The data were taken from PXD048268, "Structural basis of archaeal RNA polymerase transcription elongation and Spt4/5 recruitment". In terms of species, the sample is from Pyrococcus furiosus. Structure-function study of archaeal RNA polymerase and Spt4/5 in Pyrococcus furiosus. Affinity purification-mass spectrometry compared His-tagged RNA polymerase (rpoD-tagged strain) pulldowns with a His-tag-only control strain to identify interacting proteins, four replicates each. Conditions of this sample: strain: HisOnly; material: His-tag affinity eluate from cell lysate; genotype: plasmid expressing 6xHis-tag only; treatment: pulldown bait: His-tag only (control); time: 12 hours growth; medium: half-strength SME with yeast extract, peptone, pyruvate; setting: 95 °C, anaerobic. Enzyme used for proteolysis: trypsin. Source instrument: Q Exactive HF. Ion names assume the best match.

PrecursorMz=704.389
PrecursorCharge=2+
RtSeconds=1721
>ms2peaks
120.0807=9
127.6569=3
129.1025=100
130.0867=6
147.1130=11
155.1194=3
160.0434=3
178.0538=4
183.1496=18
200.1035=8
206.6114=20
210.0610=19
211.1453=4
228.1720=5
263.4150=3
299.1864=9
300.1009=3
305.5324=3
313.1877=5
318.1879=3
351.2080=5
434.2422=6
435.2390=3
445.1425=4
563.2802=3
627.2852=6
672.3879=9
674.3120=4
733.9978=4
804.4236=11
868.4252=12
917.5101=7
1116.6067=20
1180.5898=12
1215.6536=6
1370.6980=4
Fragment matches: 147.1130 [y1], 351.2080 [y3], 627.2852 [y5], 868.4252 [y7], 1180.5898 [y10], 228.1720 [b2], 129.1025 [y1-H2O], 130.0867 [y1-NH3], 434.2422 [y4-CH4SO], 804.4236 [y7-CH4SO], 917.5101 [y8-CH4SO], 1116.6067 [y10-CH4SO], 211.1453 [b2-NH3], 672.3879 [p-CH4SO++], 120.0807 [immonium F]
Putative IDs:
#1 KVAQILQEM[Oxidation]GFK (fairly high, 90%)
Chemical formula: C63H106N16O18S; Theoretical neutral mass: 1406.7592 Da; Explained intensity: 63%; Protein: CobW/HypB/UreG nucleotide-binding domain-containing protein (PF0547, Q8U3C3); Position in protein: 143-154